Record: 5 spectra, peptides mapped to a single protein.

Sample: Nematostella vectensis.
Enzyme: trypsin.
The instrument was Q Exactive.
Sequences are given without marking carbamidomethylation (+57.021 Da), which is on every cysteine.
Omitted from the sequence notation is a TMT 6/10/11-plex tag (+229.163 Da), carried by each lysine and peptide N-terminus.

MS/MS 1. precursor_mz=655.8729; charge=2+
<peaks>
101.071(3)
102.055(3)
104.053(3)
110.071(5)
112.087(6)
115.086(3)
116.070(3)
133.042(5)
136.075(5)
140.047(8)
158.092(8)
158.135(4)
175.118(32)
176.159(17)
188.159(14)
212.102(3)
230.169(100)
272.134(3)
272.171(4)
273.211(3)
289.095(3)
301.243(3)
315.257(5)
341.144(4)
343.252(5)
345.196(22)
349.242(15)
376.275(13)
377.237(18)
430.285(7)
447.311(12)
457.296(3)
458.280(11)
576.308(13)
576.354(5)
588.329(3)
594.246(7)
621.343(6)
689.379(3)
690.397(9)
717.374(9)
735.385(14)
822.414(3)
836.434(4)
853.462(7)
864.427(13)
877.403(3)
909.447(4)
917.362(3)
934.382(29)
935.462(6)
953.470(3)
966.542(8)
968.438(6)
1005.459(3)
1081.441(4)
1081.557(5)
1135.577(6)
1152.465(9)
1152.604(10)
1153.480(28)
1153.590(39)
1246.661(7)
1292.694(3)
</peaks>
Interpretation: DLYNEAK
Assignment confidence: 0.99
Close rivals: none found
Annotated peaks:
376.275: y1 +K
447.311: y2 +A
576.354: y3 +E
690.397: y4 +N
853.462: y5 +Y
966.542: y6 +L
345.196: b1 +D
458.280: b2 +L
621.343: b3 +Y
735.385: b4 +N
864.427: b5 +E
935.462: b6 +A
836.434: y5-NH3
717.374: b4-H2O
430.285: a2
102.055: immonium E
136.075: immonium Y
230.169: cleaved tag

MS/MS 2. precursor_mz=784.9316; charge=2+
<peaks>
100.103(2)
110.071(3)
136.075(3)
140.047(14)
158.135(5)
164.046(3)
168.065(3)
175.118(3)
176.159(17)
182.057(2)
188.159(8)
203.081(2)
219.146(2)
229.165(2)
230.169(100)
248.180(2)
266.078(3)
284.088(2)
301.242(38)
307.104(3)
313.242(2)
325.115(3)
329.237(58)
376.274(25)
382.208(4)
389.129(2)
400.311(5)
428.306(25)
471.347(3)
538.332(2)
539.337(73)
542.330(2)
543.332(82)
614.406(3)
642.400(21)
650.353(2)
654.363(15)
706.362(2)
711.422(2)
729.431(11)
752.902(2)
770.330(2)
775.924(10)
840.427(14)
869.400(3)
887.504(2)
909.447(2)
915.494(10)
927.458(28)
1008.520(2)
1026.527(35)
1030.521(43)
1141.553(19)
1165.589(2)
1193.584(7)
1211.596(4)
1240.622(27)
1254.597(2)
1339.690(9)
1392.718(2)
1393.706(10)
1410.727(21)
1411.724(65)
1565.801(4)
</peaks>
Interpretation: VVDVSGEDYK
Assignment confidence: 0.99
Close rivals: none found
Annotated peaks:
376.274: y1 +K
539.337: y2 +Y
654.363: y3 +D
840.427: y5 +GE
927.458: y6 +S
1026.527: y7 +V
1141.553: y8 +D
1240.622: y9 +V
329.237: b1 +V
428.306: b2 +V
543.332: b3 +D
642.400: b4 +V
729.431: b5 +S
915.494: b7 +GE
1030.521: b8 +D
1193.584: b9 +Y
909.447: y6-H2O
1008.520: y7-H2O
711.422: b5-H2O
301.242: a1
400.311: a2
614.406: a4
887.504: a7
1165.589: a9
775.924: precursor-H2O 2+
389.129: int SGED
136.075: immonium Y
230.169: cleaved tag

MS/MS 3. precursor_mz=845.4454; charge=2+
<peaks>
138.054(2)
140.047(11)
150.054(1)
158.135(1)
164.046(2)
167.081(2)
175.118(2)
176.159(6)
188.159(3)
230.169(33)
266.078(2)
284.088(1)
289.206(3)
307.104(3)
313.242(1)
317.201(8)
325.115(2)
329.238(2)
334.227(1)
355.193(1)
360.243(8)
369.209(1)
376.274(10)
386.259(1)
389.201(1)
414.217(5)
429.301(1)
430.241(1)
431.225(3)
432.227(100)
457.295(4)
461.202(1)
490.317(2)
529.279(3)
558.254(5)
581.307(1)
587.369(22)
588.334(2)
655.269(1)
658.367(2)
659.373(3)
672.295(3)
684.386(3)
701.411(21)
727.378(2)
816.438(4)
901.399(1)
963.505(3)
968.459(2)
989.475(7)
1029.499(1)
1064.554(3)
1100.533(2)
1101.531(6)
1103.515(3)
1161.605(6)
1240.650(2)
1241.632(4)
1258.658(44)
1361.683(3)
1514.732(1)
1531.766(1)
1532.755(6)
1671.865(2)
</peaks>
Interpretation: SDPPTFDNPNK
Assignment confidence: 0.99
Close rivals: none found
Annotated peaks:
376.274: y1 +K
490.317: y2 +N
587.369: y3 +P
701.411: y4 +N
816.438: y5 +D
963.505: y6 +F
1064.554: y7 +T
1161.605: y8 +P
581.307: y8 2+
1258.658: y9 +P
317.201: b1 +S
432.227: b2 +D
529.279: b3 +P
727.378: b5 +PT
989.475: b7 +FD
1103.515: b8 +N
684.386: y4-NH3
1240.650: y9-H2O
1241.632: y9-NH3
414.217: b2-H2O
289.206: a1
461.202: int PTFD
558.254: int PPTFD
672.295: int PPTFDN
230.169: cleaved tag

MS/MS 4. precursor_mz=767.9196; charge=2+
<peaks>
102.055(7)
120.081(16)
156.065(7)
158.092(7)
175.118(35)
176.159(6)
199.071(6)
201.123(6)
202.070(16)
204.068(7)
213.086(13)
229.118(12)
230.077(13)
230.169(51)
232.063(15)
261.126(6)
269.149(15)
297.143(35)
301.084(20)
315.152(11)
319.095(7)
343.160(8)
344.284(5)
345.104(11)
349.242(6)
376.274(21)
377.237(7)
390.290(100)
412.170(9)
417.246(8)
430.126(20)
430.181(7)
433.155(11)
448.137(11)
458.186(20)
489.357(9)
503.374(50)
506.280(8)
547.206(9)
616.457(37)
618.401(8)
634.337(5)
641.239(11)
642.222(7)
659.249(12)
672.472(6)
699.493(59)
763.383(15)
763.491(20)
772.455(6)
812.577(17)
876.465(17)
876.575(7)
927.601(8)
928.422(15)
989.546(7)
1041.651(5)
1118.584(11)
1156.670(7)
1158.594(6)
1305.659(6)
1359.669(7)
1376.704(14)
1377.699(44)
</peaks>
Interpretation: FEQELLELER
Assignment confidence: 0.99
Close rivals: none found
Annotated peaks:
175.118: y1 +R
417.246: y3 +LE
772.455: y6 +LLE
1158.594: y9 +EQE
377.237: b1 +F
506.280: b2 +E
634.337: b3 +Q
763.383: b4 +E
876.465: b5 +L
989.546: b6 +L
1118.584: b7 +E
158.092: y1-NH3
349.242: a1
102.055: immonium E
120.081: immonium F
230.169: cleaved tag

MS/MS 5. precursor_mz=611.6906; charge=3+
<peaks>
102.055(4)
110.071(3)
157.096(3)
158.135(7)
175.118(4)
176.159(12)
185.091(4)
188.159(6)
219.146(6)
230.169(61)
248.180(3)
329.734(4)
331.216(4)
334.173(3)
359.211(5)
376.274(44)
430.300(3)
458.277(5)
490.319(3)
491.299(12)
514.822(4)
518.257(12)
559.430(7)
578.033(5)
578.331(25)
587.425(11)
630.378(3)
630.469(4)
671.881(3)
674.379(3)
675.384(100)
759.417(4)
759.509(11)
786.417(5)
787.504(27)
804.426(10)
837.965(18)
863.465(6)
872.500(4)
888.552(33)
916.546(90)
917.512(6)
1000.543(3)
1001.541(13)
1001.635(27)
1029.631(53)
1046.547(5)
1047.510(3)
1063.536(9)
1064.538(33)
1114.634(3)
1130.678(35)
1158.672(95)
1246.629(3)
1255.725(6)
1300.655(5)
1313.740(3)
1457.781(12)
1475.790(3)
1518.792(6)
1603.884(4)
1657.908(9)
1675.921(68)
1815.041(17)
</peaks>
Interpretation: KAEELEPSDK
Assignment confidence: 0.99
Close rivals: none found
Annotated peaks:
376.274: y1 +K
491.299: y2 +D
578.331: y3 +S
675.384: y4 +P
804.426: y5 +E
917.512: y6 +L
1046.547: y7 +E
1246.629: y9 +AE
587.425: b1 +K
329.734: b2 2+ +A
787.504: b3 +E
916.546: b4 +E
1029.631: b5 +L
1158.672: b6 +E
1255.725: b7 +P
671.881: b8 2+ +S
1457.781: b9 +D
786.417: y5-H2O
559.430: a1
630.469: a2
759.509: a3
888.552: a4
1001.635: a5
1130.678: a6
157.096: int PS-CO
185.091: int PS
102.055: immonium E
230.169: cleaved tag

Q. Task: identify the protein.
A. Protein kinase domain-containing protein (NEMVEDRAFT_v1g82599, A7RIM4).

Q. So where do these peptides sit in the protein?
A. SDPPTFDNPNK (238-248), DLYNEAK (291-297), KAEELEPSDK (350-359), VVDVSGEDYK (528-537), FEQELLELER (583-592).

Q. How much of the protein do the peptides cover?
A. 48 of 924 residues covered (5%).